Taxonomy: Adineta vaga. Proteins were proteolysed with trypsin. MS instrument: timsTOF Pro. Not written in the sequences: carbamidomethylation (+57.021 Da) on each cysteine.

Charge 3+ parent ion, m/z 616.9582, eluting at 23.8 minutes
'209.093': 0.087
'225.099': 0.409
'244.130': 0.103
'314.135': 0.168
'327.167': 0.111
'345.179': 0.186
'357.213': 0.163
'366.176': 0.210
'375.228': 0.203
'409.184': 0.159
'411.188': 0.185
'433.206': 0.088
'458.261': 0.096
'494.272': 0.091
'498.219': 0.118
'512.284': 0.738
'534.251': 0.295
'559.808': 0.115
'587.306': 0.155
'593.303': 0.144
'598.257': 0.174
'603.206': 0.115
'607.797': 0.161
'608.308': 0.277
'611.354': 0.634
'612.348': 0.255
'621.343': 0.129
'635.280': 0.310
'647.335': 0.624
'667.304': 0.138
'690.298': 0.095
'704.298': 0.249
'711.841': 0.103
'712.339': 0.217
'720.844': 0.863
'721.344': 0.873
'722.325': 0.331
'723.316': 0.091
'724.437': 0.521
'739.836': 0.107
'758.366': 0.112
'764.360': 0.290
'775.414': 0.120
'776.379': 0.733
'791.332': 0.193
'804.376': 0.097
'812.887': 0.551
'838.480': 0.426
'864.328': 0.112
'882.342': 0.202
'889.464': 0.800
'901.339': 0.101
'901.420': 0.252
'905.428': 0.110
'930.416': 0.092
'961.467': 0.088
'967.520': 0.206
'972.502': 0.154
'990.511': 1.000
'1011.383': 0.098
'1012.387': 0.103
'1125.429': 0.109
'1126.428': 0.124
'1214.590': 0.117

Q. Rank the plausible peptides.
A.
  SHPSPESCENLVHEVK, 99%

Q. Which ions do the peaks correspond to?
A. b2 at 225.099, internal-SPE at 314.135, y3-18 at 357.213, internal-VHE at 366.176, y3 at 375.228, b4 at 409.184, internal-PSPE at 411.188, y4-18 at 494.272, internal-PSPES at 498.219, y4 at 512.284, internal-PESCE at 603.206, y10(2+) at 607.797, y5 at 611.354, b6 at 635.280, b7-18 at 704.298, y12-18(2+) at 711.841, y12(2+) at 720.844, y12(2+) M+1 at 721.344, y6 at 724.437, y13(2+) at 764.360, y14-17(2+) at 804.376, y14(2+) at 812.887, y7 at 838.480, b8-18 at 864.328, b8 at 882.342, y8 at 967.520, b9 at 1011.383, b9 M+1 at 1012.387, b10 at 1125.429, b10 M+1 at 1126.428, y10 at 1214.590

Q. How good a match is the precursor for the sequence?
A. By calculation the m/z is 616.9563, which means an error of +3.0 ppm.

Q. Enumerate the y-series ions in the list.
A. y3, y4, y5, y6, y7, y8, y10, y12, y13 and y14.